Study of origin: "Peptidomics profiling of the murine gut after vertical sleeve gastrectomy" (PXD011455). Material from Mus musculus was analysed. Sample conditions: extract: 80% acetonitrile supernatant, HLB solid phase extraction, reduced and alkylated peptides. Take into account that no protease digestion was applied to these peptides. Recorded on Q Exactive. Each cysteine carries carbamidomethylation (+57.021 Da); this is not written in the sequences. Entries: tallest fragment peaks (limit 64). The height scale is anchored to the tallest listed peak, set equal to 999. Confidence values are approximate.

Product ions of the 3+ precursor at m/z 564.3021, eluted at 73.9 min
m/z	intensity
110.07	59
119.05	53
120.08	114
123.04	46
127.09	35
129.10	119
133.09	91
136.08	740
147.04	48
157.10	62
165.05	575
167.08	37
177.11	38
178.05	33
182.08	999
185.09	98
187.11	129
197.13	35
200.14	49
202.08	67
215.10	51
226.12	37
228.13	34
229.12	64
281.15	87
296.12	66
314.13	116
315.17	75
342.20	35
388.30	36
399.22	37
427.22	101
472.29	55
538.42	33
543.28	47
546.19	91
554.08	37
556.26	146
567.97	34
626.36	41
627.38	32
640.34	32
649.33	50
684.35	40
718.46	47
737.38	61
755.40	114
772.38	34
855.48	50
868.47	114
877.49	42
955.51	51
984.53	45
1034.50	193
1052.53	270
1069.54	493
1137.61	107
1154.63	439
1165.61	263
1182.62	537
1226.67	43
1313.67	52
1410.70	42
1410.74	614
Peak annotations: {"136.08": "imm. Y", "157.10": "a2", "167.08": "b2-H2O", "182.08": "y1", "185.09": "b2", "187.11": "DV-CO internal", "200.14": "KA internal", "202.08": "SN internal", "215.10": "DV internal", "228.13": "NL internal", "229.12": "ID internal", "281.15": "y2", "296.12": "b3-H2O", "314.13": "b3", "315.17": "LSN internal", "342.20": "LID internal", "399.22": "a4", "427.22": "b4", "556.26": "b5", "684.35": "b6", "737.38": "b7-H2O", "755.40": "b7", "868.47": "b8", "955.51": "b9", "1052.53": "b10-NH3", "1069.54": "b10", "1154.63": "a11", "1165.61": "b11-NH3", "1182.62": "b11", "1410.74": "b13"}
Candidates, best first: {"PSELEKALSNLIDVY": 0.99}
Modifications: none; Molecular formula: C76H123N17O26; Precursor error: +1.2 ppm; Intensity explained: 71%; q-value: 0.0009; Source protein: Protein S100-A8 (S100a8, P27005); Organism: Mus musculus; Observed mass: 1689.884 Da